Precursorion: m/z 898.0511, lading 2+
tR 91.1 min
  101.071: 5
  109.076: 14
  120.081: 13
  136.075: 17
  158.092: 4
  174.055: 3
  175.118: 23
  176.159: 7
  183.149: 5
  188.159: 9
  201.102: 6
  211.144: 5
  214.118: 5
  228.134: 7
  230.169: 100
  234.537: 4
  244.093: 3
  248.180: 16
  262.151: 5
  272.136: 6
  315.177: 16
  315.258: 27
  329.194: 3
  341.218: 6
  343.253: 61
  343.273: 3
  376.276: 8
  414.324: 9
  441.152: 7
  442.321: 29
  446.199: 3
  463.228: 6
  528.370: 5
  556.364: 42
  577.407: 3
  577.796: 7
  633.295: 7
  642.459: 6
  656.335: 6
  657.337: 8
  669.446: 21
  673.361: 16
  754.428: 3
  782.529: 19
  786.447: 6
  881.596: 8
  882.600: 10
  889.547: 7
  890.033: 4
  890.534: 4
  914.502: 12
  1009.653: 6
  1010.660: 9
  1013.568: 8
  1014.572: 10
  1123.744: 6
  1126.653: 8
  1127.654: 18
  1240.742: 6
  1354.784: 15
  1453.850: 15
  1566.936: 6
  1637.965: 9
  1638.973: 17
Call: [TMT6plex]-LVNILVQLPLSSNR (prob. 99%)
Formula: C78[13C]4H144N21[15N]O22
Theoretical neutral mass: 1794.0930 Da
Precursor error: -3.0 ppm
Explained intensity: 62%
Bonds covered: 10 of 13
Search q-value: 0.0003
Precursor neutral mass: 1794.088 Da
Assigned peaks: 101.07 = imm Q | 158.09 = y1-NH3 | 175.12 = y1 | 183.15 = internal LP-CO | 211.14 = internal LP | 214.12 = internal VN | 228.13 = internal NI | 230.17 = intact tag | 272.14 = y2-NH3 | 315.26 = a1 | 341.22 = internal NIL | 343.25 = b1 | 414.32 = a2 | 442.32 = b2 | 446.20 = y4-NH3 | 463.23 = y4 | 528.37 = a3 | 556.36 = b3 | 656.34 = y6-NH3 | 669.45 = b4 | 673.36 = y6 | 782.53 = b5 | 786.45 = y7 | 881.60 = b6 | 914.50 = y8 | 1009.65 = b7 | 1013.57 = y9 | 1014.57 = y9+i | 1126.65 = y10

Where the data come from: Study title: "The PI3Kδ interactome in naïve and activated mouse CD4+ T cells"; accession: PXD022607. The sample under study is from Mus musculus. Recorded for this sample: material: CD4+ T cell blasts; extract: streptavidin affinity purification; mixed: p110δ-AviTag vs control pull-down, unstimulated vs TCR-stimulated. Proteolytic enzyme: trypsin. Spectra were acquired by HCD fragmentation; the instrument was Q Exactive Plus.